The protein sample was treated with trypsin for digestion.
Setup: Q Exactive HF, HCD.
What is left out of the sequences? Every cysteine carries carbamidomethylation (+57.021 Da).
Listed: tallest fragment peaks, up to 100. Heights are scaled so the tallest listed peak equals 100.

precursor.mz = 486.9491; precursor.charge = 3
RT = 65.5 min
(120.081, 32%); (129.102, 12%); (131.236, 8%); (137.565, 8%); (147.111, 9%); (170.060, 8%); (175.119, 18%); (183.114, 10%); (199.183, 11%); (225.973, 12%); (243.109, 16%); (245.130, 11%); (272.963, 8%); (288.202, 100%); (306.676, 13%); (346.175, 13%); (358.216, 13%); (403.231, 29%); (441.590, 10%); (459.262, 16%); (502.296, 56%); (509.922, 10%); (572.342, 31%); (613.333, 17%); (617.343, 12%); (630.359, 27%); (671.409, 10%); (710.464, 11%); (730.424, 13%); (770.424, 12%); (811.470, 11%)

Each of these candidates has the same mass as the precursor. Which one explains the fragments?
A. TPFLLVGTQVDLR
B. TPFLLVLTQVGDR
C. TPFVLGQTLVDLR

A

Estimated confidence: 99%
Peak annotations: {"288.202": "y2", "502.296": "y4", "120.081": "immonium F", "572.342": "b5", "403.231": "y3", "630.359": "y5", "175.119": "y1", "613.333": "y5-17", "459.262": "b4", "346.175": "b3", "306.676": "y5-18(2+)", "770.424": "y7-18", "245.130": "int(PF)", "811.470": "b8-18", "671.409": "b6"}